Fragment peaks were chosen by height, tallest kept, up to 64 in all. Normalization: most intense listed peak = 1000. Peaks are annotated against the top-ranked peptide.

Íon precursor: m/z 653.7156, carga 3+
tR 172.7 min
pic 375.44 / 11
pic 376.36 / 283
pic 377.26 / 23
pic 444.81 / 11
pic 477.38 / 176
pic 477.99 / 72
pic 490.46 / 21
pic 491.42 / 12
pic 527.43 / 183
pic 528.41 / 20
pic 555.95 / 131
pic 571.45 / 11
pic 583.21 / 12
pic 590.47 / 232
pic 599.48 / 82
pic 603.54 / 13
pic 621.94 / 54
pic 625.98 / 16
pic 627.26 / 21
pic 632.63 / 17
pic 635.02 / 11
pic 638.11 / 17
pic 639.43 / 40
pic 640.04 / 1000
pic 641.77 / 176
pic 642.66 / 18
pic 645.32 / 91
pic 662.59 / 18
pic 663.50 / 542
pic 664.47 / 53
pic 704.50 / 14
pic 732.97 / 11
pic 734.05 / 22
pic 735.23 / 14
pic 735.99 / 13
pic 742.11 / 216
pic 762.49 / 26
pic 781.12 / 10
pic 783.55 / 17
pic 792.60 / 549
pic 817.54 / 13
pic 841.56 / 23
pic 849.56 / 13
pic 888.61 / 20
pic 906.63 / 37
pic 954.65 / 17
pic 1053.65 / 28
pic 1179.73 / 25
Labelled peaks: 376.36 = y1; 477.38 = y2; 663.50 = y3; 762.49 = y4; 906.63 = y6; 841.56 = b6; 954.65 = b7; 477.99 = b7 2+; 1053.65 = b8; 527.43 = b8 2+; 555.95 = b9 2+; 599.48 = b10 2+; 742.11 = b12 2+; 792.60 = b13 2+; 1179.73 = b10-H2O; 590.47 = b10-H2O 2+; 640.04 = b11-H2O 2+; 377.26 = y1 iso1; 664.47 = y3 iso1
What it could be: {"[TMT6plex]-AVQPSELVGSVWTK[TMT6plex]": "99%"}
Chemical formula: C84[13C]8H149N19[15N]2O25
Theoretical neutral mass: 1958.1243 Da
Matched intensity: 83%
Backbone bonds with an ion: 8 of 13
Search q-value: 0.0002
Protein match: Son of sevenless homolog 1 (SOS1, Q07889)
Residues: 798-811
Observed mass: 1958.125 Da
Order not shown by the fragments: A1-E6

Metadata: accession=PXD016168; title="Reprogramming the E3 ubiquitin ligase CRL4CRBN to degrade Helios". The sample material stems from Homo sapiens. The sample: run type: fraction series; strain: Jurkat; material: cells; health: T-cell acute lymphoblastic leukemia cell line; time: 4 hours; tmt channels: vehicle (DMSO) x3, ALV1 1 µM, ALV2 1 µM; fraction: 20. Protein cleavage by trypsin. MS instrument: Orbitrap Fusion Lumos | fragmentation: CID. Fragments were measured at unit resolution, so match them within 0.5 m/z.